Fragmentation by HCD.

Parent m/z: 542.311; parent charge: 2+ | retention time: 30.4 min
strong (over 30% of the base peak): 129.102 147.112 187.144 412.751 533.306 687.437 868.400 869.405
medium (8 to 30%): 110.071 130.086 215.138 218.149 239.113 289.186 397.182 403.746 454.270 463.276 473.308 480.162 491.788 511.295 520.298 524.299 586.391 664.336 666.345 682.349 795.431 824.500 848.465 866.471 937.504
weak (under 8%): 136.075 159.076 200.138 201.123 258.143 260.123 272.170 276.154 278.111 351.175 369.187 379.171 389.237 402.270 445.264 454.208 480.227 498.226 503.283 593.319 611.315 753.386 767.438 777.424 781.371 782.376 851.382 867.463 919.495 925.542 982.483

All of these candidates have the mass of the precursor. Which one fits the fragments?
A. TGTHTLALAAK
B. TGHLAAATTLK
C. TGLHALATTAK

A
For the b and y ions, the match counts are 21 for A, 7 for B and 8 for C.

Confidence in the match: almost certain, 99%
Assigned peaks:
Imm-H: 110.071
y1-H2O: 129.102
y1-NH3: 130.086
y1: 147.112
b2: 159.076
int. TL-CO: 187.144
y2-H2O: 200.138
y2-NH3: 201.123
int. TL: 215.138
y2: 218.149
int. TH: 239.113
b3: 260.123
y3: 289.186
a4: 369.187
b4-H2O: 379.171
b4: 397.182
y4: 402.270
y8-H2O++: 403.746
y8++: 412.751
y9-H2O++: 454.270
y9++: 463.276
y5: 473.308
y10++: 491.788
b5: 498.226
parent-H2O++: 533.306
y6: 586.391
b6: 611.315
b7-H2O: 664.336
b7: 682.349
y7: 687.437
a8: 767.438
b8-H2O: 777.424
b8: 795.431
y8: 824.500
b9-H2O: 848.465
b9: 866.471
b10-H2O: 919.495
y9: 925.542
b10: 937.504